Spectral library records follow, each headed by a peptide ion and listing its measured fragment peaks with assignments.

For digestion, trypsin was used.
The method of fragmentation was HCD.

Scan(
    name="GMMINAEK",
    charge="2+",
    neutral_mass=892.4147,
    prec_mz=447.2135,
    peak_list=[(102.0539, 6, "E immonium"), (104.0526, 27, "M immonium"), (110.0713, 17), (113.0707, 100), (116.0703, 8), (120.0809, 15), (129.1017, 12, "y1-H2O"), (130.0868, 9, "y1-NH3"), (147.1130, 13, "y1"), (149.0233, 14), (161.0744, 37, "a2"), (161.3829, 6), (186.0880, 6), (189.0698, 12, "b2"), (195.0888, 7), (217.1354, 11), (228.1363, 8), (276.1547, 8, "y2"), (315.8083, 5), (347.1945, 7, "y3"), (359.1740, 7, "internal MIN"), (362.0265, 8), (461.2373, 14, "y4"), (558.3060, 6), (574.3181, 9, "y5"), (575.3201, 15), (705.3647, 11, "y6"), (706.3547, 25)]
)
Chance of being right: 0.99

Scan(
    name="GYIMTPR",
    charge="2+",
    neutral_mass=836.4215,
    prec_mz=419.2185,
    peak_list=[(110.0710, 6), (120.0814, 6), (128.2771, 3), (129.1028, 7), (136.0755, 17, "Y immonium"), (145.7020, 4), (147.1117, 4), (149.0238, 9), (158.0927, 4, "y1-NH3"), (161.0023, 4), (169.9497, 7), (175.1191, 5, "y1"), (187.9614, 9), (189.9562, 10), (193.0784, 4), (193.0970, 20, "a2"), (217.1373, 4), (221.0927, 7, "b2"), (228.9282, 25), (246.9382, 7), (247.9267, 100), (265.9378, 55), (275.9260, 6), (323.9464, 10), (341.9135, 41), (359.9268, 4), (373.2195, 8, "y3"), (400.9852, 6), (504.2621, 17, "y4"), (617.3441, 13, "y5")]
)
Chance of being right: 0.95

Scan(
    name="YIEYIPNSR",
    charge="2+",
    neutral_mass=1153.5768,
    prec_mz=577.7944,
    peak_list=[(129.1021, 10), (136.0755, 99, "Y immonium"), (139.1118, 5), (147.0932, 5), (212.1032, 6, "internal PN"), (243.1343, 9, "internal IE"), (249.1597, 100, "a2"), (249.1900, 9), (265.1173, 9, "internal EY-CO"), (277.1552, 23, "b2"), (293.1125, 12, "internal EY"), (406.1945, 14, "b3"), (423.6498, 6), (438.2168, 5), (456.2183, 22, "y4-NH3"), (473.2458, 62, "y4"), (586.3312, 20, "y5"), (689.8919, 6), (749.3930, 38, "y6"), (860.4299, 9, "y7-H2O"), (878.4354, 98, "y7"), (991.5179, 6, "y8")]
)
Chance of being right: 0.98